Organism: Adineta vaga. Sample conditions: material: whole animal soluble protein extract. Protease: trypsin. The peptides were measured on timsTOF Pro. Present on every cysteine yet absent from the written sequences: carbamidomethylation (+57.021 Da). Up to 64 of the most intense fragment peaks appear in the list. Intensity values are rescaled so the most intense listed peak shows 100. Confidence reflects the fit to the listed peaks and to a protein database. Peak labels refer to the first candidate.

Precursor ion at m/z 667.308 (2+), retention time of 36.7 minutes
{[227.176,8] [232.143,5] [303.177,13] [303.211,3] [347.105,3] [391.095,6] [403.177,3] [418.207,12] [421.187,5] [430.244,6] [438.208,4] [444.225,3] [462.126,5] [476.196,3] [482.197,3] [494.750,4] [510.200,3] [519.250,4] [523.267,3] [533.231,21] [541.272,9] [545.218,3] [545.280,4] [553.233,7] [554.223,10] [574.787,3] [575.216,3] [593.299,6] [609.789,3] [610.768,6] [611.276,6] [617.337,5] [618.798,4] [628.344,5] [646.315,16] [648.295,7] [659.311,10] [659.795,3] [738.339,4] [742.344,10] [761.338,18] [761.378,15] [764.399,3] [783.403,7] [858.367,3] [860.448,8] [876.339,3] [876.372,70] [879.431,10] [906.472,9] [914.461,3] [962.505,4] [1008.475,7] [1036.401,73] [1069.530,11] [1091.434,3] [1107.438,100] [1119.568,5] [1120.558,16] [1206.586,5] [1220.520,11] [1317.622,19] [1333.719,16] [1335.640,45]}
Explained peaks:
  227.176 b(2)
  303.177 y(3)
  347.105 internal ACD
  391.095 internal CDD
  418.207 y(4)
  462.126 internal ACDD
  533.231 y(5)
  545.218 y(10)-H2O 2+
  554.223 y(10) 2+
  610.768 y(11) 2+
  646.315 y(6)
  761.338 y(7)
  858.367 y(8)-H2O
  876.372 y(8)
  1036.401 y(9)
  1107.438 y(10)
  1220.520 y(11)
Peptide: ILACDDLDDGAR [99%]
PTMs: only the fixed ones | Elemental formula: C53H88N16O22S | Monoisotopic mass: 1332.5980 Da | Share of listed intensity explained: 54%